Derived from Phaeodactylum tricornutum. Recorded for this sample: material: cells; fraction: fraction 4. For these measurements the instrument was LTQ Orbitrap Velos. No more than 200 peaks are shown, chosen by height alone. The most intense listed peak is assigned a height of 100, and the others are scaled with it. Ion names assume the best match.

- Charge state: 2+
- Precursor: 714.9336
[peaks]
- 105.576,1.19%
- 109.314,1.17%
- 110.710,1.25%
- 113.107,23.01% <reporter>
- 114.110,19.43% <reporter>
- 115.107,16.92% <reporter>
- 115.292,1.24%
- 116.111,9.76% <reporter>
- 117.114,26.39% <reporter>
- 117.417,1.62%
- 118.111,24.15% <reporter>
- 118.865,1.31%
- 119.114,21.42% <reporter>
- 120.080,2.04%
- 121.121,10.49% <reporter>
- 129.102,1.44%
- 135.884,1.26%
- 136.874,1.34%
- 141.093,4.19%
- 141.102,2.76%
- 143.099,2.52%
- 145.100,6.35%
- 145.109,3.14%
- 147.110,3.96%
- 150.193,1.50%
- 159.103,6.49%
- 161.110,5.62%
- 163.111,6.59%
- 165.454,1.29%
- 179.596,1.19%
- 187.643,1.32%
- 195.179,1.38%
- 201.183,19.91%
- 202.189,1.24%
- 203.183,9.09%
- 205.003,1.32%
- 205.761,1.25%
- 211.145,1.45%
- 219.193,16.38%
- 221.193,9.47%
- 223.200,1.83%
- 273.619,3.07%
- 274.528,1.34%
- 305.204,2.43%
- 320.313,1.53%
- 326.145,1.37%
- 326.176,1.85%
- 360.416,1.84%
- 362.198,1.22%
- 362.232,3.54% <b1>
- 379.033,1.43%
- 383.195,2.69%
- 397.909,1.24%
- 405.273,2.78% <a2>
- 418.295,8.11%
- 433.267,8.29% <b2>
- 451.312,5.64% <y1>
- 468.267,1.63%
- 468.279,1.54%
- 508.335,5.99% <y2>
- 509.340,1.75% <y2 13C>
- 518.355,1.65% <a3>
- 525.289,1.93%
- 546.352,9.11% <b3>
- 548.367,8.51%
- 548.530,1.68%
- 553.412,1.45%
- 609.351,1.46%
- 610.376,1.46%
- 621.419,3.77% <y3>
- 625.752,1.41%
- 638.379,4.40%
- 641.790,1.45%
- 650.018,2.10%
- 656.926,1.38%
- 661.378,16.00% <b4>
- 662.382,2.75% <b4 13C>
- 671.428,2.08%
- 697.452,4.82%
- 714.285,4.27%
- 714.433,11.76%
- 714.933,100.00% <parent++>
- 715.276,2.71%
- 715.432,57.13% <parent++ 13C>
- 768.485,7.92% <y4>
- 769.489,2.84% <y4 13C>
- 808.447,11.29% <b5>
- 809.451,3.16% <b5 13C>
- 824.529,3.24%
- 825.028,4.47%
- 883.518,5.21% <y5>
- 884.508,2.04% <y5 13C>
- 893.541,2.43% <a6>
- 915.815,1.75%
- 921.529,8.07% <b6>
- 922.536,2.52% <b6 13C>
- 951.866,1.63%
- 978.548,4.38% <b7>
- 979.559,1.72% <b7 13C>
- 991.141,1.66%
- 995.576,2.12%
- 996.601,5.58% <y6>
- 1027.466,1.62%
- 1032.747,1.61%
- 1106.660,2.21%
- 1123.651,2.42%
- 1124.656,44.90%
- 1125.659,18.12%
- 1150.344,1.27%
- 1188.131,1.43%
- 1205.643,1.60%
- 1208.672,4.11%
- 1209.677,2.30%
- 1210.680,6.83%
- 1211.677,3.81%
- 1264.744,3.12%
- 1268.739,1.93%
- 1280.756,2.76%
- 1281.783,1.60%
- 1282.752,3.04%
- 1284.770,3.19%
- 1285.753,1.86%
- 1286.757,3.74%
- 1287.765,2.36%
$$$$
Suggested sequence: [+304.2054]-GAIDFLGK[+304.2054]
Est. probability: 99%
PTMs: an iTRAQ 8-plex tag on the N-terminus and an iTRAQ 8-plex tag on K8; Molecular formula: C52[13C]14H109N15[15N]2O17; Precursor mass error: -5.0 ppm; Order not fixed by the main ion series: none